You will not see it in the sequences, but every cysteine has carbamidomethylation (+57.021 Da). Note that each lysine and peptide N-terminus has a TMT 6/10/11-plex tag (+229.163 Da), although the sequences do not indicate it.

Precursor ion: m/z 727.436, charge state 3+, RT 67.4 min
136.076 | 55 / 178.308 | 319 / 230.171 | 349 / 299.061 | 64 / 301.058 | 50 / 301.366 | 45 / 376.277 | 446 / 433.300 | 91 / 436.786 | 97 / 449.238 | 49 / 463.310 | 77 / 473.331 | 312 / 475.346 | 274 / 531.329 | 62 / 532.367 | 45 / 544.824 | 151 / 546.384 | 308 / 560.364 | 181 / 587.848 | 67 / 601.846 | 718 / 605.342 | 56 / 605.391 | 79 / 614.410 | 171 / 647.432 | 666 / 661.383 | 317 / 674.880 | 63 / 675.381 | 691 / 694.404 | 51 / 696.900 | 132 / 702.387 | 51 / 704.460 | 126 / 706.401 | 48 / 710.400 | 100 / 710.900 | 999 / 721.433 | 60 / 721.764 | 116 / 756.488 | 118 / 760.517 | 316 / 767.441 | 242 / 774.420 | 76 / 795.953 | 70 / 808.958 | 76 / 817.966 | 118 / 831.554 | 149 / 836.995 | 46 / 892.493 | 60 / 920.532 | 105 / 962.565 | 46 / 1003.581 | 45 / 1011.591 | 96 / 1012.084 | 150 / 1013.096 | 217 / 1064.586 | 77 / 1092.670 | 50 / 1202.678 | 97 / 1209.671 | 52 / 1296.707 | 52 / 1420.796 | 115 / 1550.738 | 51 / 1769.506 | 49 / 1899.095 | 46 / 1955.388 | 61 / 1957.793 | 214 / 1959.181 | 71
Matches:
1) VKGESENFAITAVK, probability 0.99
Modified residues: only the fixed ones | Elemental formula: C90[13C]12H169N20[15N]3O28 | Calculated monoisotopic mass: 2179.2821 Da | Intensity explained: 59% | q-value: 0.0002 | Residues whose order the peaks leave open: V1-E4, S5-E6
Peak labels:
136.076 | 55 = ? / 178.308 | 319 = ? / 230.171 | 349 = cleaved tag / 299.061 | 64 = ? / 301.058 | 50 = ? / 301.366 | 45 = ? / 376.277 | 446 = y1 / 433.300 | 91 = ? / 436.786 | 97 = b4++ / 449.238 | 49 = ? / 463.310 | 77 = ? / 473.331 | 312 = ? / 475.346 | 274 = y2 / 531.329 | 62 = ? / 532.367 | 45 = ? / 544.824 | 151 = b6++ / 546.384 | 308 = y3 / 560.364 | 181 = ? / 587.848 | 67 = ? / 601.846 | 718 = b7++ / 605.342 | 56 = ? / 605.391 | 79 = ? / 614.410 | 171 = ? / 647.432 | 666 = y4 / 661.383 | 317 = ? / 674.880 | 63 = ? / 675.381 | 691 = b8++ / 694.404 | 51 = ? / 696.900 | 132 = ? / 702.387 | 51 = b9-NH3++ / 704.460 | 126 = ? / 706.401 | 48 = ? / 710.400 | 100 = ? / 710.900 | 999 = b9++ / 721.433 | 60 = prec-H2O+++ / 721.764 | 116 = prec-NH3+++ / 756.488 | 118 = ? / 760.517 | 316 = y5 / 767.441 | 242 = b10++ / 774.420 | 76 = ? / 795.953 | 70 = ? / 808.958 | 76 = b11-H2O++ / 817.966 | 118 = b11++ / 831.554 | 149 = y6 / 836.995 | 46 = ? / 892.493 | 60 = ? / 920.532 | 105 = ? / 962.565 | 46 = ? / 1003.581 | 45 = ? / 1011.591 | 96 = ? / 1012.084 | 150 = ? / 1013.096 | 217 = ? / 1064.586 | 77 = ? / 1092.670 | 50 = y8 / 1202.678 | 97 = b7 / 1209.671 | 52 = ? / 1296.707 | 52 = ? / 1420.796 | 115 = b9 / 1550.738 | 51 = ? / 1769.506 | 49 = ? / 1899.095 | 46 = ? / 1955.388 | 61 = ? / 1957.793 | 214 = ? / 1959.181 | 71 = ?

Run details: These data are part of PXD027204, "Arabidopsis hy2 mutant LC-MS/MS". Taxonomy: Arabidopsis thaliana. Seedlings lysed in urea/SDS buffer, FASP digestion, TMT6 labelling, offline pre-fractionation on Ultimate 3000, nano-LC-MS/MS on Orbitrap Fusion Lumos with EASY-nLC; Proteome Discoverer 2.1 and Scaffold Q+. Digest: trypsin. Tandem mass spectra were obtained on Orbitrap Fusion Lumos by means of HCD fragmentation.